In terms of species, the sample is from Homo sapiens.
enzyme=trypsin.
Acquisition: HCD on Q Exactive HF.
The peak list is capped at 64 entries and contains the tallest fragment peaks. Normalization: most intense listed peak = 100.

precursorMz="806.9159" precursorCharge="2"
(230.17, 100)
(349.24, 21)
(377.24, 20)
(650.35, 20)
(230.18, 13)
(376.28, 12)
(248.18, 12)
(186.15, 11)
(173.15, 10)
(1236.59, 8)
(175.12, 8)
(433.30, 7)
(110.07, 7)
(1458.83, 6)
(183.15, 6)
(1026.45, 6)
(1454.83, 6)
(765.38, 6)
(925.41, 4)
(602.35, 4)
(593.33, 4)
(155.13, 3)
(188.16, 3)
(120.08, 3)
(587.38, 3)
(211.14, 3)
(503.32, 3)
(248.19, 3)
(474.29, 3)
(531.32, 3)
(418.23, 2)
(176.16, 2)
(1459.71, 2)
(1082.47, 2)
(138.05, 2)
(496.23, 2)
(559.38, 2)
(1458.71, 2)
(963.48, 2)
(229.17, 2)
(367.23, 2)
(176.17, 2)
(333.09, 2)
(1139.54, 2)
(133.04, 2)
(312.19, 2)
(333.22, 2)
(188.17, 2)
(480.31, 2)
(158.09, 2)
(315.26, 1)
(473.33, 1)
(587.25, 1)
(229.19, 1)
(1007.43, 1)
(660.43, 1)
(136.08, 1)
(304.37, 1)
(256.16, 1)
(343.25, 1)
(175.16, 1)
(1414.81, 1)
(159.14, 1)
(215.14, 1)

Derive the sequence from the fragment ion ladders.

At charge 2+, a precursor m/z of 806.9159 gives a neutral mass of 1611.817 Da.

y-ion series, C-terminus onward, starting at 19.018 (water plus a proton):
y1 376.28: +357.26 = K(+229.16)
y2 433.30: +57.02 = G
y3 593.33: +160.03 = C(+57.02)
y4 650.35: +57.02 = G
y5 765.38: +115.03 = D
y6 925.41: +160.03 = C(+57.02)
y7 1026.45: +101.04 = T
y8 1139.54: +113.09 = L/I
y9 1236.59: +97.05 = P
Spacing between the final y ion and MH+: 376.23 = F with the terminal +229.16

The b ladder begins at 1.007 (a proton) and is read from the N-terminus:
b1 377.24: +376.23 = F with the terminal +229.16
b2 474.29: +97.05 = P
b3 587.38: +113.09 = L/I
b 963.48: +376.10 = an unresolved gap

The spectrum matches [TMT6plex]-FPLTC[Carbamidomethyl]DGC[Carbamidomethyl]GK[TMT6plex], whose calculated mass is 1611.815 Da. Note that the steps do not separate L from I.

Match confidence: 99%
Fragment ions: 230.17: whole tag; 349.24: a1; 377.24: b1; 650.35: y4; 376.28: y1; 1236.59: y9; 433.30: y2; 1026.45: y7; 765.38: y5; 925.41: y6; 593.33: y3; 120.08: imm. F; 587.38: b3; 474.29: b2; 559.38: a3; 963.48: b6; 333.09: C[Carbamidomethyl]DG internal; 1139.54: y8; 133.04: imm. C(cam); 312.19: PLT internal; 587.25: PLTC[Carbamidomethyl]D internal